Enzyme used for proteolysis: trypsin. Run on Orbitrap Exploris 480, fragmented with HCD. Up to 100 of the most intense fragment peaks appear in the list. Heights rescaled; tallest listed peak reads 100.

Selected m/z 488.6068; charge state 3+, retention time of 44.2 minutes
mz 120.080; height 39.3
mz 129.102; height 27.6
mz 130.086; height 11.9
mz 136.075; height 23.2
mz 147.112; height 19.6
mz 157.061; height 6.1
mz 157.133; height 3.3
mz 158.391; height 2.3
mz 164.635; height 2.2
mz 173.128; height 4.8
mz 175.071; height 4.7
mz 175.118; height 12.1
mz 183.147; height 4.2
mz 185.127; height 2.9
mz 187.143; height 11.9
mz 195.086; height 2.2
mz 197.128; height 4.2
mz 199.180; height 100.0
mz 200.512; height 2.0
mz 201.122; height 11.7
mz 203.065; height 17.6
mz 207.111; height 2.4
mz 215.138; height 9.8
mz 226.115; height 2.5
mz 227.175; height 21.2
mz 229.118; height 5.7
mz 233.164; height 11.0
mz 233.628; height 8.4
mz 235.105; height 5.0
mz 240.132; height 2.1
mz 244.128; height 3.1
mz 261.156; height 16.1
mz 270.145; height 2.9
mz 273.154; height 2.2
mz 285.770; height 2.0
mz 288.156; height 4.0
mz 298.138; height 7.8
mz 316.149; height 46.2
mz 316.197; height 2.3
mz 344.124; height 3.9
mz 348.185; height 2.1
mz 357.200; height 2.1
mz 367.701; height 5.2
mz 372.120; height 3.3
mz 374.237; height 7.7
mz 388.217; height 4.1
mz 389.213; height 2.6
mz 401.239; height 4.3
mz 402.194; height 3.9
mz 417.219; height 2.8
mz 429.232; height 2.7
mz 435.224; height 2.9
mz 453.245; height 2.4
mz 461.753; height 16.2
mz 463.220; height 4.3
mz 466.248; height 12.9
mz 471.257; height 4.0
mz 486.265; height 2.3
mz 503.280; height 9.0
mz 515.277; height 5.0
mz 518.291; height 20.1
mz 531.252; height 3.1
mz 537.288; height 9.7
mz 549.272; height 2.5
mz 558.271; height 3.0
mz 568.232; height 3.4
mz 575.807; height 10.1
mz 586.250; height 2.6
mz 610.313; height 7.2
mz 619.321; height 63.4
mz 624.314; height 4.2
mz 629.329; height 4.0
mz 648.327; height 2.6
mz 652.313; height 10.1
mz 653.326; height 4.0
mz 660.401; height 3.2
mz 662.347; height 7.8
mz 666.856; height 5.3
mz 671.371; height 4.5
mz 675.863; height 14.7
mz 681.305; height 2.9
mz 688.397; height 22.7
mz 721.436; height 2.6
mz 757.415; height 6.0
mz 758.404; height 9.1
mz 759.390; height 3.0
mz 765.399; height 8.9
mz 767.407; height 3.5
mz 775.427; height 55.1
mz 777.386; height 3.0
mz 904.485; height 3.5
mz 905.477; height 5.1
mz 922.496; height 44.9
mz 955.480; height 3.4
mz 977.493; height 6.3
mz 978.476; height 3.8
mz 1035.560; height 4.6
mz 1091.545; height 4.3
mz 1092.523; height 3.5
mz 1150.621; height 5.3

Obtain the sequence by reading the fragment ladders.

The precursor at m/z 488.6068 with charge 3+ has a neutral mass of 1462.799 Da.

With water plus a proton (19.018) as the starting point, the y ladder from the C-terminus reads:
y1 147.112: +128.094 = K
y2 261.156: +114.044 = N
y3 374.237: +113.081 = L/I
y4 503.280: +129.043 = E
y6 688.397: +185.117 = tentatively G + K, order unknown
y7 775.427: +87.030 = S
y8 922.496: +147.069 = F
End of the y ladder to MH+: 541.31 = a stretch of undetermined residues

Series: b; read from: N-terminus; start: a proton (1.007):
b2 227.175: +226.168 = tentatively L/I + L/I
b4 429.232: +202.057 = tentatively D + S, order unknown

Across the two ladders, b 429.232 to the complement of y 922.496: 113.09 = L/I

What the steps support is [gap 226.168][gap 202.057]LFS[gap 185.117]ELNK; they leave the rest open. L is written for L/I.

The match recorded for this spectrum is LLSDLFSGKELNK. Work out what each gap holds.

226.168 = LL (calculated 226.168)
202.057 = SD (calculated 202.059)
185.117 = GK (calculated 185.116)
Peptide mass: 1462.803 Da (calculated).

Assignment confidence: confident, 99%
Fragment assignments: 199.180: a2, 619.321: y11²⁺, 775.427: y7, 316.149: internal-LSD, 922.496: y8, 120.080: imm F, 129.102: y1-H2O, 688.397: y6, 227.175: b2, 518.291: y9²⁺, 147.112: y1, 203.065: internal-SD, 461.753: y8²⁺, 261.156: y2, 675.863: y12²⁺, 130.086: y1-NH3, 201.122: internal-LS, 575.807: y10²⁺, 758.404: b7-H2O, 503.280: y4, 298.138: internal-LSD-H2O, 374.237: y3, 610.313: y11-H2O²⁺, 757.415: y7-H2O, 229.118: internal-DL, 666.856: y12-H2O²⁺, 905.477: y8-NH3, 235.105: internal-FS, 173.128: internal-LS-CO, 175.071: internal-SD-CO, 671.371: b6-H2O, 463.220: internal-SDLF, 401.239: a4, 388.217: y7²⁺, 402.194: internal-SGKE, 904.485: y8-H2O, 244.128: y2-NH3, 429.232: b4, 207.111: internal-FS-CO, 273.154: internal-SGK